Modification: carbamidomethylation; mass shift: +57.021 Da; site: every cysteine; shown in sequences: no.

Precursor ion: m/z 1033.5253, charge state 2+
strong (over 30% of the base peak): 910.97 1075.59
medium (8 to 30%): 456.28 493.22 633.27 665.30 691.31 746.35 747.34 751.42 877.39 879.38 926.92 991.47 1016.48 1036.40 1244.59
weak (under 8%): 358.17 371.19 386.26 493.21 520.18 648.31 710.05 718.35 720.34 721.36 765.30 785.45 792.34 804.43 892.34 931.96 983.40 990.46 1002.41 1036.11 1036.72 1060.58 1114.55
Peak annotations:
  751.42 y6
  1075.59 y9 +PVQ
  910.97 y15^2
  877.39 b7
  990.46 b8 +I
  358.17 QTQ internal
  520.18 PCDF internal
  746.35 PCDFLI internal
  991.47 b8 M+1
Ranked matches:
* MIPCDFLIPVQTQHPIR via the M+1 peak	toss-up

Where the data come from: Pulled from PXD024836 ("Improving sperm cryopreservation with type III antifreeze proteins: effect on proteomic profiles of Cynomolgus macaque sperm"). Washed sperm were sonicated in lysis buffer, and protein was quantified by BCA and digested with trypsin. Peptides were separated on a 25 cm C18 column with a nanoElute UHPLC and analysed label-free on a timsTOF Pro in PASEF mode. Conditions of this sample: organism: Macaca fascicularis; material: sperm. The sample was digested using trypsin. The mass spectrometer was timsTOF Pro.